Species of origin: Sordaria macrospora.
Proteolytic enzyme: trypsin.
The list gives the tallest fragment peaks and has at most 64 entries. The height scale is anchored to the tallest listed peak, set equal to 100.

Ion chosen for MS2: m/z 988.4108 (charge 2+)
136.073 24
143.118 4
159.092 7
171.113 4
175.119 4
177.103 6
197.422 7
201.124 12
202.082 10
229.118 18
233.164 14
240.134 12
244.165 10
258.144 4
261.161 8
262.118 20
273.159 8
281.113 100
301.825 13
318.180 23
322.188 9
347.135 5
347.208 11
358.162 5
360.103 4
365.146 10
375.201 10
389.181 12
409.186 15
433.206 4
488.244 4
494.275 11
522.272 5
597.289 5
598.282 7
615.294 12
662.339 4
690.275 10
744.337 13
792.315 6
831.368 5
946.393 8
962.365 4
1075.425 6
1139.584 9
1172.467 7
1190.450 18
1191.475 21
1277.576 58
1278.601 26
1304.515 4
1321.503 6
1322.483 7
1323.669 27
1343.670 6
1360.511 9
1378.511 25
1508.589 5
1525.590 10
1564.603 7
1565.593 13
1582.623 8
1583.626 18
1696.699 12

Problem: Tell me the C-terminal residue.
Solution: D = aspartate.

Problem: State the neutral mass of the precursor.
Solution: The value is 1974.807 Da, the product of (m/z − 1.00728) and 2.

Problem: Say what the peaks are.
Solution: 201.12 a2; 229.12 b2; 262.12 internal GFG; 281.11 y2; 318.18 internal FGL; 358.16 b3; 360.10 internal DED; 375.20 internal GFGL; 433.21 y4-18; 597.29 b5-18; 598.28 y5; 615.29 b5; 744.34 b6; 831.37 b7; 946.39 b8; 1075.43 b9; 1172.47 b10-18; 1190.45 b10; 1321.50 b11; 1360.51 b12-18; 1378.51 b12; 1508.59 b13-17; 1525.59 b13; 1564.60 b14-18; 1565.59 b14-17; 1582.62 b14

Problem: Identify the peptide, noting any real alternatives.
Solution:
- VEEKEESDEDMGFGLFD	0.99

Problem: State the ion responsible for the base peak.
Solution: Peak at m/z 281.113, assigned y2: the last 2 residues (FD), charge 1+.